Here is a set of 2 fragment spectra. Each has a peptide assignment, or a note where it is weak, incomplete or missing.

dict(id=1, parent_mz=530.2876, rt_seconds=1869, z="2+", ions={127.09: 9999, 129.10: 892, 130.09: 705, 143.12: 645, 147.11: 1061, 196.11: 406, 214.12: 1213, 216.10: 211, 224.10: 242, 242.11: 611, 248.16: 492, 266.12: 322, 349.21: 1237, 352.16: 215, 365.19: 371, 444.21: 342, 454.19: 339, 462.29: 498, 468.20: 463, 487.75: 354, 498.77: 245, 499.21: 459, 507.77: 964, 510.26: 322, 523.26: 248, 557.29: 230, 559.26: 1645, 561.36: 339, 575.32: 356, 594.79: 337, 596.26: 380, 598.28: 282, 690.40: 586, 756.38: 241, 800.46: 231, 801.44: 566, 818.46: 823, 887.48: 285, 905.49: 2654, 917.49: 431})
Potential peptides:
1. [Carbamidomethyl]-PSQEVLTTK, moderate, 80%
2. anything else, very low, 20%
Peak assignments:
y1 147.11
y2 248.16
y3 349.21
y4 462.29
y5 561.36
y6 690.40
y7 818.46
y8 905.49
b2 242.11
b4 499.21
b5 598.28
y1-H2O 129.10
y1-NH3 130.09
y7-H2O 800.46
y7-NH3 801.44
y8-H2O 887.48
b2-H2O 224.10
b3-H2O 352.16
a1 127.09
a2 214.12
internal SQ 216.10
internal SQEV 444.21

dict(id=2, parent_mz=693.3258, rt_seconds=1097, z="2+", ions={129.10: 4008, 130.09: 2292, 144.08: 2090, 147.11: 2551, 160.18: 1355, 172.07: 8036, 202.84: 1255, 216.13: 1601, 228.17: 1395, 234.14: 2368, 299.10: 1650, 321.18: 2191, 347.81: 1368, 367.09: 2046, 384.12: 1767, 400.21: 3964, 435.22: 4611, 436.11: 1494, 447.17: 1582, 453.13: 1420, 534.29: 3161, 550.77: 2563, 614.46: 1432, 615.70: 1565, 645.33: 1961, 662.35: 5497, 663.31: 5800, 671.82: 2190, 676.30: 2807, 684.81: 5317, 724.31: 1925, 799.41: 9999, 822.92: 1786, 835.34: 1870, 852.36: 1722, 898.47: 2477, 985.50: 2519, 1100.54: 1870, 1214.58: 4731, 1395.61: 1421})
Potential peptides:
1. [Carbamyl]-QNDSVHQVNSSK, moderate, 75%
2. anything else, very low, 25%
Peak assignments:
y1 147.11
y2 234.14
y3 321.18
y4 435.22
y5 534.29
y6 662.35
y7 799.41
y7²⁺ 400.21
y8 898.47
y9 985.50
y10 1100.54
y10²⁺ 550.77
y11 1214.58
b1 172.07
b6 724.31
b7 852.36
y1-H2O 129.10
y1-NH3 130.09
y2-H2O 216.13
y6-NH3 645.33
b3-NH3 384.12
b7-NH3 835.34
a1 144.08
precursor-NH3²⁺ 684.81

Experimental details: Taxon: Trichoplusia ni. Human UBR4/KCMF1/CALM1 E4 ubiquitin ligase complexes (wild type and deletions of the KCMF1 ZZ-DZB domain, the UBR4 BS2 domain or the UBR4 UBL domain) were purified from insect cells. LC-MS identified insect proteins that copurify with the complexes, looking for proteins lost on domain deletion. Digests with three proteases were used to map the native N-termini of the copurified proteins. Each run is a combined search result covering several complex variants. Enzyme: trypsin. Acquisition details: instrument Orbitrap Exploris 480, fragmentation HCD.